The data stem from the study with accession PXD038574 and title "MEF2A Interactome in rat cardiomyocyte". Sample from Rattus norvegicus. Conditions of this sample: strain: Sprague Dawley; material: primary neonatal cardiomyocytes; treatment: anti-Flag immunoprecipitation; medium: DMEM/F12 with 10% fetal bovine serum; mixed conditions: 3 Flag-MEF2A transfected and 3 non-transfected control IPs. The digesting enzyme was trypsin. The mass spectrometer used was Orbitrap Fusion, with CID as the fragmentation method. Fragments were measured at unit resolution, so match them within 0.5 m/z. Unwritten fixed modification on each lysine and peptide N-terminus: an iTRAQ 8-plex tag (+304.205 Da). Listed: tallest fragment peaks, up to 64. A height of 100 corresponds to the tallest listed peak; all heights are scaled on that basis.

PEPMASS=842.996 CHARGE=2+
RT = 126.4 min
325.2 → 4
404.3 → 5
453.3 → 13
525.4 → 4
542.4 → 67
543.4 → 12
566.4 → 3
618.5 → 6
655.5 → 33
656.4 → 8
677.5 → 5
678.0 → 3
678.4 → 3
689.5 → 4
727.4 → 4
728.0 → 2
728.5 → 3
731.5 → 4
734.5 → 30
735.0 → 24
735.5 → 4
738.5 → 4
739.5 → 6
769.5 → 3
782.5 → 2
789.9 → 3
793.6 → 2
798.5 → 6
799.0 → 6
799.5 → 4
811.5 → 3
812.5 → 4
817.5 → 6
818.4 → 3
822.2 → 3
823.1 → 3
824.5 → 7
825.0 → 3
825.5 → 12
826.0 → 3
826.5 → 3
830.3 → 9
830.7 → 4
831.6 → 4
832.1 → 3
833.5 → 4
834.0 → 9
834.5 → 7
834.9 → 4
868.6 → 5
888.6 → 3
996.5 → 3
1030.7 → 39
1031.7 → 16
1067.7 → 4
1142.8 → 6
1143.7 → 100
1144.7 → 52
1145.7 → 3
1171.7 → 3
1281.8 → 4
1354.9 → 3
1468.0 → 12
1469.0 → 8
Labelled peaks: y5+ (542.4) | y6+ (655.5) | y8+ (811.5) | y9+ (868.6) | y11+ (1067.7) | y13+ (1281.8) | b1+ (404.3) | b3+ (618.5) | b4+ (689.5) | b5+ (817.5) | b8+ (1030.7) | b9+ (1143.7) | b11+ (1354.9) | b12+ (1468.0) | y5-NH3+ (525.4) | parent-H2O++ (834.0) | y5+ isotope (543.4) | y6+ isotope (656.4) | b5+ isotope (818.4) | b8+ isotope (1031.7) | b9+ isotope (1144.7) | b12+ isotope (1469.0)
Plausible peptides:
#1 VTIAQGGVLPNIQA [99%]
Calculated mass: 1683.9826 Da
Explained intensity: 64%
Bond coverage: 9 of 13
Observed mass: 1683.977 Da
Cleavage: one end was not made by the enzyme
Order not fixed by the main ion series: T2-I3, G7-V8, P10-N11, Q13-A14